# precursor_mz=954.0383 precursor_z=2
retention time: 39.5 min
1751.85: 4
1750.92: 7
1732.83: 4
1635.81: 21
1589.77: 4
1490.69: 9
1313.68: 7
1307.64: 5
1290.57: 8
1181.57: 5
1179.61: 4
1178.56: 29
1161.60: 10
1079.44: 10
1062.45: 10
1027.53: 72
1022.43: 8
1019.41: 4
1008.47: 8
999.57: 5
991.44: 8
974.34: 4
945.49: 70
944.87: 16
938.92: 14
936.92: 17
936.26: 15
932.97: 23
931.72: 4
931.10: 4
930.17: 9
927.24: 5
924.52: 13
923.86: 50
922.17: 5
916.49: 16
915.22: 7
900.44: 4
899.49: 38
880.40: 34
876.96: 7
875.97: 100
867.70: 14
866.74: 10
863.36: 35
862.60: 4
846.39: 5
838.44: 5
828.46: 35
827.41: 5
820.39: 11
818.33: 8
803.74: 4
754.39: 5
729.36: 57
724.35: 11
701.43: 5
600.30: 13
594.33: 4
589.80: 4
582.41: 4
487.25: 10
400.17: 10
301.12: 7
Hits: {"(+229.16)-AVSLEVAQPGPSNRPR": "99%"}
Molecular formula: C79[13C]4H140N25[15N]O25
Matched intensity: 52%
Bond coverage: 11 of 15
Protein: Basement membrane-specific heparan sulfate proteoglycan core protein (HSPG2, P98160)
Residues: 1508-1523
Organism: Homo sapiens
Measured neutral mass: 1906.062 Da
Order not shown by the fragments: P9-G10, P11-R14
Fragment assignments: 1027.53 [b8] | 729.36 [b5] | 899.49 [b7] | 863.36 [y8-17] | 828.46 [b6] | 880.40 [y8] | 1178.56 [y11] | 1635.81 [b14] | 944.87 [precursor-18^2] | 600.30 [b4] | 400.17 [b2] | 487.25 [b3] | 1062.45 [y10-17] | 1079.44 [y10] | 1161.60 [y11-17] | 1490.69 [y14-17] | 818.33 [b14^2] | 1290.57 [y12-17] | 1008.47 [y9] | 991.44 [y9-17] | 301.12 [b1] | 1307.64 [y12] | 754.39 [y14^2] | 999.57 [a8] | 701.43 [a5] | 1181.57 [b10] | 1589.77 [y15-17] | 582.41 [b4-18] | 1732.83 [b15] | 589.80 [y11^2] | 1179.61 [y11 isotope] | 900.44 [b7 isotope]

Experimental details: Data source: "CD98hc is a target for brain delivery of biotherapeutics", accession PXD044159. The sample material stems from Homo sapiens. Enzyme used for proteolysis: trypsin. MS instrument: Orbitrap Fusion | fragmentation: CID. Fragment tolerance: 0.5 m/z.